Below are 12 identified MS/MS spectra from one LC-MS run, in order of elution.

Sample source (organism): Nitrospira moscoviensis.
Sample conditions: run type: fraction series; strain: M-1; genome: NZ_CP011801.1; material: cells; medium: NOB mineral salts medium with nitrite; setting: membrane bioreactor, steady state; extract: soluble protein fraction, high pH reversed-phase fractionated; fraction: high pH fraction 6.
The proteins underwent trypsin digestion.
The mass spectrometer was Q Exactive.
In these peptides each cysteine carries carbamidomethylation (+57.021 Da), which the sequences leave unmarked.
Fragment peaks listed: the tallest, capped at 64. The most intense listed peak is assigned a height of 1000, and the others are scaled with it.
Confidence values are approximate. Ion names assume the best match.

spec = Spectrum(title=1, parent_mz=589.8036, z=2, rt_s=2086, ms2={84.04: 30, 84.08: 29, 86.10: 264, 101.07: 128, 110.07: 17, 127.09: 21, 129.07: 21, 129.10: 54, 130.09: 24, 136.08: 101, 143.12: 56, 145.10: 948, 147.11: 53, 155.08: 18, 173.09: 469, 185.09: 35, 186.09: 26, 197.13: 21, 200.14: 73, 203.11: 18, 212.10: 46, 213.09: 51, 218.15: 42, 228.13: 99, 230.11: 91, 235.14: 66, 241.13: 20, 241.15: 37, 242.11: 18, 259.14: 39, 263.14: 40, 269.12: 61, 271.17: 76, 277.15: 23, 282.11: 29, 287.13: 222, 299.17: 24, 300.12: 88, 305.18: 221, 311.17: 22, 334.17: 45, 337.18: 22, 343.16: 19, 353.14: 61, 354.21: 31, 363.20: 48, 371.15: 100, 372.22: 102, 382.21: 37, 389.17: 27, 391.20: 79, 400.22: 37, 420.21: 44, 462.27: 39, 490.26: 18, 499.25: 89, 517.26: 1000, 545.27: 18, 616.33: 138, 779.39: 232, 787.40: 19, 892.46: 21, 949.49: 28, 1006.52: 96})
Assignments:
* 147.11 = y1 +K
* 218.15 = y2 +A
* 305.18 = y3 +S
* 420.21 = y4 +D
* 517.26 = y5 +P
* 616.33 = y6 +V
* 779.39 = y7 +Y
* 949.49 = y9 +GI
* 1006.52 = y10 +G
* 173.09 = b2 +TA
* 230.11 = b3 +G
* 287.13 = b4 +G
* 400.22 = b5 +I
* 129.10 = y1-H2O
* 130.09 = y1-NH3
* 200.14 = y2-H2O
* 499.25 = y5-H2O
* 155.08 = b2-H2O
* 212.10 = b3-H2O
* 269.12 = b4-H2O
* 382.21 = b5-H2O
* 545.27 = b6-H2O
* 145.10 = a2
* 259.14 = a4
* 372.22 = a5
* 101.07 = int. AG-CO
* 129.07 = int. AG
* 185.09 = int. PD-CO
* 186.09 = int. AGG
* 197.13 = int. VP
* 213.09 = int. PD
* 228.13 = int. GGI
* 235.14 = int. YV-CO
* 263.14 = int. YV
* 277.15 = int. IY
* 282.11 = int. PDS-H2O
* 299.17 = int. AGGI
* 300.12 = int. PDS
* 334.17 = int. GIY
* 371.15 = int. PDSA
* 391.20 = int. GGIY
* 84.08 = imm(K-NH3)
* 86.10 = imm(L/I)
* 136.08 = imm(Y)
Likeliest peptide: TAGGIYVPDSAK, probability 99%
Theoretical neutral mass: 1177.5979 Da | Cleavages seen: 10 of 11 | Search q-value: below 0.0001

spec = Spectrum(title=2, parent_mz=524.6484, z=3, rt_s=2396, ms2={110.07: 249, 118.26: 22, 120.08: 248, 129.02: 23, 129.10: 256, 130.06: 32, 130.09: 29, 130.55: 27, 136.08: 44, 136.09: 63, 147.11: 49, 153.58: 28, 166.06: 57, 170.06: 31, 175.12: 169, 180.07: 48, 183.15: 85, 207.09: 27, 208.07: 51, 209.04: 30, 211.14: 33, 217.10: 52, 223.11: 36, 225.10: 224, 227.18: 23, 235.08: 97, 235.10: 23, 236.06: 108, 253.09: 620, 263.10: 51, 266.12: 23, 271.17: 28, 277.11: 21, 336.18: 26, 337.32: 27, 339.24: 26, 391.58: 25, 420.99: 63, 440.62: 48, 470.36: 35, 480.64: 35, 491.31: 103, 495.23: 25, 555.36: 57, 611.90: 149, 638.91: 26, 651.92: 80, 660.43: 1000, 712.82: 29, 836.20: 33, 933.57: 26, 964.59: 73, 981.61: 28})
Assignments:
* 175.12 = y1 +R
* 491.31 = y8^2+
* 555.36 = y9^2+ +K
* 611.90 = y10^2+ +L
* 660.43 = y11^2+ +P
* 440.62 = y11^3+
* 253.09 = b2 +DH
* 271.17 = y2-NH3
* 964.59 = y8-NH3
* 651.92 = y11-NH3^2+
* 235.08 = b2-H2O
* 336.18 = b6-NH3^2+
* 225.10 = a2
* 183.15 = int. PL-CO
* 211.14 = int. PL
* 339.24 = int. PLK
* 110.07 = imm(H)
Likeliest peptide: DHPLKPLRVEVLR, probability 90%
Theoretical neutral mass: 1570.9307 Da | Cleavages seen: 5 of 12 | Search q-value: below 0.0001

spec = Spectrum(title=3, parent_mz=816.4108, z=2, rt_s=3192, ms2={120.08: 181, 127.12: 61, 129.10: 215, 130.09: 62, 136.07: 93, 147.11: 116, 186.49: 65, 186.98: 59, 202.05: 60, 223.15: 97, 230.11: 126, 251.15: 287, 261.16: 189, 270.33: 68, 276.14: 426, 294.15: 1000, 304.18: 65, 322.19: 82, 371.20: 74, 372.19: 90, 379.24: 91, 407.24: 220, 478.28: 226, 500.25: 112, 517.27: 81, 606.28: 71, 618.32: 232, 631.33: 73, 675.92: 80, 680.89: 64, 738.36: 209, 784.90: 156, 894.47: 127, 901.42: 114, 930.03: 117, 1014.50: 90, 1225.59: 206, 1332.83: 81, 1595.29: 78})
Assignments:
* 147.11 = y1 +K
* 261.16 = y2 +N
* 517.27 = y4 +QQ
* 618.32 = y5 +T
* 894.47 = y7 +YL
* 1225.59 = y10 +AME
* 294.15 = b3 +GVH
* 407.24 = b4 +L
* 478.28 = b5 +A
* 738.36 = b7 +ME
* 901.42 = b8 +Y
* 1014.50 = b9 +L
* 130.09 = y1-NH3
* 371.20 = y3-H2O
* 372.19 = y3-NH3
* 500.25 = y4-NH3
* 276.14 = b3-H2O
* 129.10 = a2
* 379.24 = a4
* 223.15 = int. HL-CO
* 230.11 = int. TQ
* 251.15 = int. HL
* 322.19 = int. HLA
* 136.07 = imm(Y)
Likeliest peptide: GVHLAMEYLTQQNK, probability 99%
Theoretical neutral mass: 1630.8137 Da | Cleavages seen: 9 of 13 | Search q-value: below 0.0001

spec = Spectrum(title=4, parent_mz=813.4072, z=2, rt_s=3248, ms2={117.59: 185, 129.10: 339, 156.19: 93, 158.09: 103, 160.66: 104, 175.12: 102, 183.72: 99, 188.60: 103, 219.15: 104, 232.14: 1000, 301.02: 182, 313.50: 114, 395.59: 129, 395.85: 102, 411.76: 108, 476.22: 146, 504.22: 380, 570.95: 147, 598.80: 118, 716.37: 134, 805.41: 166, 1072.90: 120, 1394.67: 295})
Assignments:
* 175.12 = y1 +R
* 232.14 = y2 +G
* 504.22 = b5
* 716.37 = b7 +LV
* 1394.67 = b12
* 158.09 = y1-NH3
* 476.22 = a5
Likeliest peptide: (-17.03)-QPTGHLVFYRPDGR, probability 90%
Theoretical neutral mass: 1624.8110 Da | Cleavages seen: 4 of 13 | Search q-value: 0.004

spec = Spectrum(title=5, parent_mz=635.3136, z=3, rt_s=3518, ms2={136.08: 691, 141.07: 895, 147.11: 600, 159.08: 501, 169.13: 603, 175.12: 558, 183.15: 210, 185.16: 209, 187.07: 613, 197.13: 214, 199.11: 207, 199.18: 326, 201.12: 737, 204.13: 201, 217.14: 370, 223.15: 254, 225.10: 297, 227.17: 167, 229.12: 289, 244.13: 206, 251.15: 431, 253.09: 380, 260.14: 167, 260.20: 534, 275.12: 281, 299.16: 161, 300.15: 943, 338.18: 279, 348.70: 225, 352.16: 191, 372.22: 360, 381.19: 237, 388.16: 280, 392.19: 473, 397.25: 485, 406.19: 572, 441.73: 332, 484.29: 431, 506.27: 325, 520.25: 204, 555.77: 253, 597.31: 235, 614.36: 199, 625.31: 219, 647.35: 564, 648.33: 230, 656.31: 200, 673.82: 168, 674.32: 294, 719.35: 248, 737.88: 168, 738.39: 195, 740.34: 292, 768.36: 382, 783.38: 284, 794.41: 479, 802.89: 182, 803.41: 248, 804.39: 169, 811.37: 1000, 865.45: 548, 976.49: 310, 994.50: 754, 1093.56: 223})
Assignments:
* 147.11 = y1 +K
* 260.20 = y2 +L
* 397.25 = y3 +H
* 484.29 = y4 +S
* 647.35 = y5 +Y
* 794.41 = y6 +F
* 865.45 = y7 +A
* 994.50 = y8 +E
* 1093.56 = y9 +V
* 802.89 = y13^2+
* 187.07 = b2 +AD
* 300.15 = b3 +L
* 674.32 = b6 +MKD
* 811.37 = b7 +H
* 406.19 = b7^2+
* 520.25 = b9^2+ +VE
* 555.77 = b10^2+ +A
* 976.49 = y8-H2O
* 656.31 = b6-H2O
* 159.08 = a2
* 783.38 = a7
* 201.12 = int. DL-CO
* 223.15 = int. HL-CO
* 225.10 = int. SH
* 229.12 = int. DL
* 244.13 = int. KD
* 251.15 = int. HL
* 253.09 = int. DH
* 260.14 = int. MK
* 338.18 = int. SHL
* 352.16 = int. DHV
* 381.19 = int. KDH
* 388.16 = int. YSH
* 136.08 = imm(Y)
Likeliest peptide: ADLMKDHVEAFYSHLK, probability 99%
Theoretical neutral mass: 1902.9298 Da | Cleavages seen: 12 of 15 | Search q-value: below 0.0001

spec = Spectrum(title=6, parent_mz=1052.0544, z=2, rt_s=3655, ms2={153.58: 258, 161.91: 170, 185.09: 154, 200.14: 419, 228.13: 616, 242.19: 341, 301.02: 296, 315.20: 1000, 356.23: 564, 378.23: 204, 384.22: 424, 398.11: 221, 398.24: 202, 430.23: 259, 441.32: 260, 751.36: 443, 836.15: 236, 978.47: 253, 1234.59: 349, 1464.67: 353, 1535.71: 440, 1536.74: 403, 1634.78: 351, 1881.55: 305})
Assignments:
* 315.20 = y3 +PAK
* 430.23 = y4 +D
* 751.36 = y7 +SSF
* 978.47 = y9 +NL
* 1234.59 = y12 +GAQ
* 1464.67 = y14 +TE
* 1535.71 = y15 +A
* 1634.78 = y16 +V
* 242.19 = b2 +IK
* 356.23 = b3 +N
* 200.14 = y2-H2O
* 228.13 = int. NI
* 398.24 = int. NIVA
Likeliest peptide: IKNIVATEGAQNLSSFDPAK, probability 90%
Theoretical neutral mass: 2102.1008 Da | Cleavages seen: 10 of 19 | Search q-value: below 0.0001

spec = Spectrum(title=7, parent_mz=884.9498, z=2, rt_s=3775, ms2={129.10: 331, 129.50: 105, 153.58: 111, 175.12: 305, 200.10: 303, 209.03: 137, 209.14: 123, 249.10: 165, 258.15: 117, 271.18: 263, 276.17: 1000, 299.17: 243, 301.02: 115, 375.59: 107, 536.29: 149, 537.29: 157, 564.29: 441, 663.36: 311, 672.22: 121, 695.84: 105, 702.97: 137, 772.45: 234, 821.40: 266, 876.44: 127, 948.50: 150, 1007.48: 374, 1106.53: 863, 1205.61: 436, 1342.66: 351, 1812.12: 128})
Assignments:
* 175.12 = y1 +R
* 276.17 = y2 +T
* 821.40 = y7
* 1007.48 = y8 +W
* 1106.53 = y9 +V
* 1205.61 = y10 +V
* 1342.66 = y11 +H
* 200.10 = b3 +AAG
* 299.17 = b4 +V
* 564.29 = b6 +QH
* 663.36 = b7 +V
* 948.50 = b9 +VW
* 258.15 = y2-H2O
* 271.18 = a4
* 536.29 = a6
* 876.44 = precursor-NH3^2+
Likeliest peptide: AAGVQHVVWSTLEDTR, probability 99%
Theoretical neutral mass: 1767.8904 Da | Cleavages seen: 9 of 15 | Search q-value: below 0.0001

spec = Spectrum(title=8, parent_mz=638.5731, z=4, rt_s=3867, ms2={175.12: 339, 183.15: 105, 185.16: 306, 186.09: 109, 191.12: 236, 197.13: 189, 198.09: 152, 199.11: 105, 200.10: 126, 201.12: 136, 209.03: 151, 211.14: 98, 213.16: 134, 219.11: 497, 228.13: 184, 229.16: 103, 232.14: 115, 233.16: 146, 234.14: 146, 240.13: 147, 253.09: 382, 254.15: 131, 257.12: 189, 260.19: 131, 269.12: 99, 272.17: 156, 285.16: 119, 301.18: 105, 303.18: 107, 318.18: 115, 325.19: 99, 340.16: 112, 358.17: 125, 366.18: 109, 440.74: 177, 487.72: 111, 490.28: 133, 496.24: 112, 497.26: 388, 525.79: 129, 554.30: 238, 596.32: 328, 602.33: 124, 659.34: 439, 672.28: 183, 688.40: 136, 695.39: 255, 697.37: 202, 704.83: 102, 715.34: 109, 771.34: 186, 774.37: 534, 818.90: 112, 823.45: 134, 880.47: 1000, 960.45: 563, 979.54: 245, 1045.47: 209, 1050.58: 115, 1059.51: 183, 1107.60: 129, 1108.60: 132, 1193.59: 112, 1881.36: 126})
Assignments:
* 175.12 = y1 +R
* 232.14 = y2 +G
* 303.18 = y3 +A
* 497.26 = y5 +GH
* 596.32 = y6 +V
* 695.39 = y7 +V
* 823.45 = y9 +GA
* 880.47 = y10 +G
* 440.74 = y10^2+
* 979.54 = y11 +V
* 490.28 = y11^2+
* 1050.58 = y12 +A
* 525.79 = y12^2+
* 1107.60 = y13 +G
* 554.30 = y13^2+
* 697.37 = y17^2+
* 257.12 = b3 +AGQ
* 1045.47 = b13
* 340.16 = b4-CH4SO
* 672.28 = b8-H2O
* 771.34 = b9-H2O
* 186.09 = int. AGG
* 200.10 = int. AAG
* 228.13 = int. VAG
* 285.16 = int. VAGG
* 1108.60 = y13 isotope
Likeliest peptide: AGQM(+15.99)AGGTVAGGAIGSAAGAVGGAVVGHAGR, probability 90%
Theoretical neutral mass: 2550.2721 Da | Cleavages seen: 14 of 30 | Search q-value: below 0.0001

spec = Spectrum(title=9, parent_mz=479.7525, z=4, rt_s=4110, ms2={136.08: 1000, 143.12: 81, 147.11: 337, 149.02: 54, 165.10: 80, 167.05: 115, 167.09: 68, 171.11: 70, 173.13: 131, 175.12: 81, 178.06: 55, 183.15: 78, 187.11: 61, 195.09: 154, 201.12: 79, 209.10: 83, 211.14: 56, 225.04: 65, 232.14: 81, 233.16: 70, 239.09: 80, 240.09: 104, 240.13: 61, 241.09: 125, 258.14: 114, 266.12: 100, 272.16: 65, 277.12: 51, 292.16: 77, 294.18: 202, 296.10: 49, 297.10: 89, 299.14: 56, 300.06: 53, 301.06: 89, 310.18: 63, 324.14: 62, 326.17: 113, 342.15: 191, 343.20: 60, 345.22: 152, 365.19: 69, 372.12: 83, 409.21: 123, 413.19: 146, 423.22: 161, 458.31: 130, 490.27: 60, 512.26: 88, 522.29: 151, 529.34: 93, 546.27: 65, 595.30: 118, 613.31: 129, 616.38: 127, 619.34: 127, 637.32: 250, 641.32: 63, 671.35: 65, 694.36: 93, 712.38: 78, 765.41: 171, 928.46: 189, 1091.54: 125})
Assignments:
* 147.11 = y1 +K
* 423.22 = y3 +FE
* 522.29 = y4 +V
* 637.32 = y5 +D
* 765.41 = y6 +K
* 928.46 = y7 +Y
* 1091.54 = y8 +Y
* 546.27 = y8^2+
* 258.14 = y2-H2O
* 233.16 = a2
* 266.12 = int. GHA
* 272.16 = int. AVT
* 342.15 = int. FGH
* 343.20 = int. KDV
* 413.19 = int. FGHA
* 136.08 = imm(Y)
Likeliest peptide: IFGHAVTVYYKDVFEK, probability 90%
Theoretical neutral mass: 1914.9880 Da | Cleavages seen: 7 of 15 | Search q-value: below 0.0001

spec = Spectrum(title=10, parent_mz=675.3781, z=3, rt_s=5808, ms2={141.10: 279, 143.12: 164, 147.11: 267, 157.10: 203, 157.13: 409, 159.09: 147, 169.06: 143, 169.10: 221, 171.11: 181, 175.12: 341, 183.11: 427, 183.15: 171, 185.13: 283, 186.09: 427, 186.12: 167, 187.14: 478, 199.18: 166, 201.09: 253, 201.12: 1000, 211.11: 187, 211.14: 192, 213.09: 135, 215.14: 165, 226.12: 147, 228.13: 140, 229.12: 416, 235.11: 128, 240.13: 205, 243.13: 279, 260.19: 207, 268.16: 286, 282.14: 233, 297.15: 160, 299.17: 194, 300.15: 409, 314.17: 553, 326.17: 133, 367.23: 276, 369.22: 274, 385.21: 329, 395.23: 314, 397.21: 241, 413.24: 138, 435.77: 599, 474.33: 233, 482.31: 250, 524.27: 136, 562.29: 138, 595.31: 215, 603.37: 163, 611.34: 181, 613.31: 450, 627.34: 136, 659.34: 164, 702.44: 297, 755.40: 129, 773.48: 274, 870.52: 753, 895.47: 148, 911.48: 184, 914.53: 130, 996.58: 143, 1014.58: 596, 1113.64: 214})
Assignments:
* 147.11 = y1 +K
* 260.19 = y2 +L
* 187.14 = y3^2+ +L
* 474.33 = y4 +T
* 603.37 = y5 +E
* 702.44 = y6 +V
* 773.48 = y7 +A
* 870.52 = y8 +P
* 435.77 = y8^2+
* 1014.58 = y10 +GS
* 1113.64 = y11 +V
* 229.12 = b2 +EV
* 300.15 = b3 +A
* 413.24 = b4 +I
* 613.31 = b6 +EA
* 911.48 = b9 +LGQ
* 996.58 = y10-H2O
* 211.11 = b2-H2O
* 282.14 = b3-H2O
* 395.23 = b4-H2O
* 524.27 = b5-H2O
* 595.31 = b6-H2O
* 201.12 = a2
* 141.10 = int. PA-CO
* 143.12 = int. VA-CO
* 157.10 = int. VG
* 157.13 = int. AI-CO
* 169.10 = int. PA
* 171.11 = int. VA
* 185.13 = int. AI
* 186.09 = int. GQ
* 201.09 = int. EA
* 215.14 = int. TL
* 228.13 = int. QV
* 243.13 = int. IE
* 268.16 = int. PAV
* 299.17 = int. LGQ
* 314.17 = int. AIE
* 385.21 = int. AIEA
* 397.21 = int. PAVE
* 611.34 = int. PAVETL
Likeliest peptide: EVAIEALGQVGSPAVETLLK, probability 99%
Theoretical neutral mass: 2023.1201 Da | Cleavages seen: 14 of 19 | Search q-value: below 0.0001

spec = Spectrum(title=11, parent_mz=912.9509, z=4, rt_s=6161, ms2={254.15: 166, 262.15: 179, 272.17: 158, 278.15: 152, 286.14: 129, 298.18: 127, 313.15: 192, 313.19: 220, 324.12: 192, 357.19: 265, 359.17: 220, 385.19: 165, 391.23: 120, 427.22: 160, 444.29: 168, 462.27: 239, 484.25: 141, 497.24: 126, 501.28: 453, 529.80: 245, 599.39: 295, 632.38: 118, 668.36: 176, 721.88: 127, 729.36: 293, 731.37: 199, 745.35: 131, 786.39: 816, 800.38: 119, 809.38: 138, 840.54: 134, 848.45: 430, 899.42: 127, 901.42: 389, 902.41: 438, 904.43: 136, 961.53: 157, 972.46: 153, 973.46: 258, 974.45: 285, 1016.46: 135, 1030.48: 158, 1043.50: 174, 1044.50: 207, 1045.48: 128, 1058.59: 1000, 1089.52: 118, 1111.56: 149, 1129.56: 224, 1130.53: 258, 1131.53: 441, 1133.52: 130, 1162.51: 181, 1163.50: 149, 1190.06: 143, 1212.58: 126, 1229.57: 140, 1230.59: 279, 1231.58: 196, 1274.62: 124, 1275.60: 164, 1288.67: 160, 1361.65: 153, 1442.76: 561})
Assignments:
* 278.15 = y2 +MK
* 391.23 = y3 +L
* 462.27 = y4 +A
* 632.38 = y6 +AV
* 848.45 = y8 +SE
* 961.53 = y9 +L
* 1058.59 = y10 +P
* 529.80 = y10^2+
* 1288.67 = y12 +TE
* 1274.62 = y23^2+
* 1089.52 = y30^3+
* 286.14 = b3 +GLD
* 497.24 = b5 +PN
* 800.38 = b8 +TTT
* 1030.48 = b10 +VM
* 902.41 = b17^2+
* 1231.58 = b23^2+
* 1043.50 = b20-NH3^2+
* 298.18 = int. PLS
* 313.15 = int. PNT
* 313.19 = int. SKP
* 427.22 = int. EPLS
Likeliest peptide: GLDPNTTTVMACMSKPVVSIEETEPLSEAVALMK, probability 90%
Theoretical neutral mass: 3647.7806 Da | Cleavages seen: 16 of 33 | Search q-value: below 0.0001

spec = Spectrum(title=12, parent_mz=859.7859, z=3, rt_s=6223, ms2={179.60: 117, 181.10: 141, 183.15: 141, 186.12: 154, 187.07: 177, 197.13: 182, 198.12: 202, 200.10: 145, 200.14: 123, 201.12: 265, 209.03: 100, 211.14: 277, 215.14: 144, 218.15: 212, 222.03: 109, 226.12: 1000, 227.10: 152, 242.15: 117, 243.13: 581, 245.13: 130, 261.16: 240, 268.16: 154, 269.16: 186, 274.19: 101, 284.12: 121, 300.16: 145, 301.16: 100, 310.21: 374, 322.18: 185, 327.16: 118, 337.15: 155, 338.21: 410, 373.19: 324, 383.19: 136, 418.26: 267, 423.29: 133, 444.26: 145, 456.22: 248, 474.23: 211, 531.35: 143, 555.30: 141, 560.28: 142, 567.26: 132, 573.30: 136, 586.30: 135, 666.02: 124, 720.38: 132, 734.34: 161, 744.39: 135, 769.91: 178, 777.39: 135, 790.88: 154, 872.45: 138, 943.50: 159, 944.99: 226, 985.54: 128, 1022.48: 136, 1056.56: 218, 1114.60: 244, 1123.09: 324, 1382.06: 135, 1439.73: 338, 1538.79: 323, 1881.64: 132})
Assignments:
* 218.15 = y2 +AK
* 418.26 = y4 +SL
* 531.35 = y5 +L
* 1439.73 = y14
* 720.38 = y14^2+
* 1538.79 = y15 +V
* 769.91 = y15^2+
* 943.50 = y18^2+ +FTV
* 338.21 = b3 +(-17.03)-QLL
* 200.14 = y2-H2O
* 201.12 = y2-NH3
* 197.13 = a2
* 310.21 = a3
* 373.19 = int. PQF
* 474.23 = int. PQFT
* 573.30 = int. PQFTV
Likeliest peptide: (-17.03)-QLLEPQFTVVGSAHDAQELLSLAK, probability 90%
Theoretical neutral mass: 2576.3486 Da | Cleavages seen: 7 of 23 | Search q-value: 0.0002